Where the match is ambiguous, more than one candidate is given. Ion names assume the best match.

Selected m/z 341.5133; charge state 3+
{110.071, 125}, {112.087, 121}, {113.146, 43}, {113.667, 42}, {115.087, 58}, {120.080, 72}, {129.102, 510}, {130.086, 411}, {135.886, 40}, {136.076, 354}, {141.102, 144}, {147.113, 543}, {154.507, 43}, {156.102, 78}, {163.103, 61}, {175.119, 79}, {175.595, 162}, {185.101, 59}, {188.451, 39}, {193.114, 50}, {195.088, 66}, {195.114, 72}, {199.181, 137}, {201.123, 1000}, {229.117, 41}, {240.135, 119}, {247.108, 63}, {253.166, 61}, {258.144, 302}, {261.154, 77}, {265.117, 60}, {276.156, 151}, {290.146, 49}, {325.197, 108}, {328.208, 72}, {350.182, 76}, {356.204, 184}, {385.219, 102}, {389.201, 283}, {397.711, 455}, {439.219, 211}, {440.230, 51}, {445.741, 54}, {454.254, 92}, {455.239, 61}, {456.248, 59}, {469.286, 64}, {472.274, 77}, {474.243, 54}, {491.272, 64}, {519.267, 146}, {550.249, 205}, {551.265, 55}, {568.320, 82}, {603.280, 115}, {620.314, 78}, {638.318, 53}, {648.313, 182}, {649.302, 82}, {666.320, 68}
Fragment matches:
112.087: imm R-17
129.102: y1-18
130.086: y1-17
136.076: imm Y
147.113: y1
193.114: b3^2
201.123: a2
229.117: b2
258.144: y2-18
276.156: y2
356.204: int. RAQ
385.219: b3
389.201: y6-17^2
397.711: y6^2
439.219: y3
445.741: y7-17^2
454.254: y7^2
469.286: int. IRAQ
519.267: int. RAQY
550.249: y4-17
620.314: y5-18
638.318: y5
Sequences that fit: {"DIRAQYEK": 0.99}
Modifications: none | Formula: C44H71N13O15 | Calculated monoisotopic mass: 1021.5193 Da | Precursor mass error: -1.2 ppm | Cleavages seen: 6 of 7 | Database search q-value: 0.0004 | Measured neutral mass: 1021.518 Da | Stretches of unproven order: A4-Q5

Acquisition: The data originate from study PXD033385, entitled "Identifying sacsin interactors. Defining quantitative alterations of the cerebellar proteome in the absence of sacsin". The study covers Homo sapiens and Mus musculus. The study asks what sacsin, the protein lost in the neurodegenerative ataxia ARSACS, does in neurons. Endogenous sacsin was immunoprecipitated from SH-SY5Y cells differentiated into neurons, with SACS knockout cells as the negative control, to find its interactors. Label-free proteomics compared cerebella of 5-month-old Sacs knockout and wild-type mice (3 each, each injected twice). Conditions of this sample: strain: C57BL/6; material: cerebellum; genotype: wild type; extract: whole tissue lysate (8 M urea); method: Orbitrap Exploris 480. The protease used was trypsin. Dissociation method: HCD.